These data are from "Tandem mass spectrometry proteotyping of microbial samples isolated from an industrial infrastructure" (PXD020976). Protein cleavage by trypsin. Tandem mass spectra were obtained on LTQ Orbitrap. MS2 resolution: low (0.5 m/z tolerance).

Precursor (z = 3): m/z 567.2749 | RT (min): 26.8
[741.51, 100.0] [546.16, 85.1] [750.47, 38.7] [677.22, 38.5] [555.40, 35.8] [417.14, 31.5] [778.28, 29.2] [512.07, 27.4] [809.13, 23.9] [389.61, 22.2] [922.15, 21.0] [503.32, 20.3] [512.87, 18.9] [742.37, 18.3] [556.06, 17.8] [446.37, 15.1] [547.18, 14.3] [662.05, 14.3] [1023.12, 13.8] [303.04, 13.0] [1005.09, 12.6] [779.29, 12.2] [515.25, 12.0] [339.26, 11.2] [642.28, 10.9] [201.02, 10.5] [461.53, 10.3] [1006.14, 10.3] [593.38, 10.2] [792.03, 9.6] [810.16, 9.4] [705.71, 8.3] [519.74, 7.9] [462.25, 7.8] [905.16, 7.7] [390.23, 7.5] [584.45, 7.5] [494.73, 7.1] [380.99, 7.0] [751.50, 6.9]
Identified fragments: 303.04 = y3 | 417.14 = y4 | 546.16 = y5 | 677.22 = y6 | 339.26 = y6²⁺ | 778.28 = y7 | 389.61 = y7²⁺ | 446.37 = y8²⁺ | 519.74 = y9²⁺ | 593.38 = y10²⁺ | 750.47 = y13²⁺ | 201.02 = b2 | 515.25 = b5 | 662.05 = b6 | 809.13 = b7 | 461.53 = b8²⁺ | 512.07 = b9²⁺ | 642.28 = b11²⁺ | 584.45 = y10-H2O²⁺ | 705.71 = y12-H2O²⁺ | 741.51 = y13-H2O²⁺ | 503.32 = b9-H2O²⁺ | 547.18 = y5 iso1 | 779.29 = y7 iso1 | 810.16 = b7 iso1
Potential peptides:
- SLANEFFLTMENGAR (prob. 99%)
Modifications: none; Cleavages seen: 9 of 14